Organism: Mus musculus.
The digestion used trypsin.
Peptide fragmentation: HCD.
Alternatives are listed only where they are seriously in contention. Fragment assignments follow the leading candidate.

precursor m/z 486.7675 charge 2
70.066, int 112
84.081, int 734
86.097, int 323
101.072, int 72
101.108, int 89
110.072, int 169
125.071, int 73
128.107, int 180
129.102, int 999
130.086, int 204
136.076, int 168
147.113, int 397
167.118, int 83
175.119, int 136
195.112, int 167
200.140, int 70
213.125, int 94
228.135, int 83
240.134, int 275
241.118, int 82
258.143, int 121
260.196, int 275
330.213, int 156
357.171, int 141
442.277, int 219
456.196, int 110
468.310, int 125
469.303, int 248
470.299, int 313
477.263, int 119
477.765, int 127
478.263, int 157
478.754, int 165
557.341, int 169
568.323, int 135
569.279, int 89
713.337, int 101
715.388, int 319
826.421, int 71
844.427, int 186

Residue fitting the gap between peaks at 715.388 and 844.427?
Delta = 129.039; match: glutamate (E) (residue mass 129.043).

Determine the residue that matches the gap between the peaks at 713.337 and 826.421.
The difference is 113.084, which corresponds to leucine or isoleucine (L/I), residue mass 113.084.

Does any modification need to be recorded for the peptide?
Modifications to report: none.

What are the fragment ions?
K-NH3 immonium at 84.08; L/I immonium at 86.10; a1 at 101.11; H immonium at 110.07; y1-H2O at 129.10; y1-NH3 at 130.09; y1 at 147.11; b2-H2O at 240.13; b2-NH3 at 241.12; b2 at 258.14; y2 at 260.20; b7²⁺ at 357.17; parent-H2O²⁺ at 477.77; y6 at 568.32; b7 at 713.34; y7 at 715.39; b8 at 826.42; y8 at 844.43

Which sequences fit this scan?
KEFGGGHIK
Confidence: 0.99

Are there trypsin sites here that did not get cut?
Cleavage did not occur after K1; the total is 1.

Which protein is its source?
Twinfilin-1 (Twf1, Q91YR1), residues 110 to 118 (other genes whose proteins hold it: 1).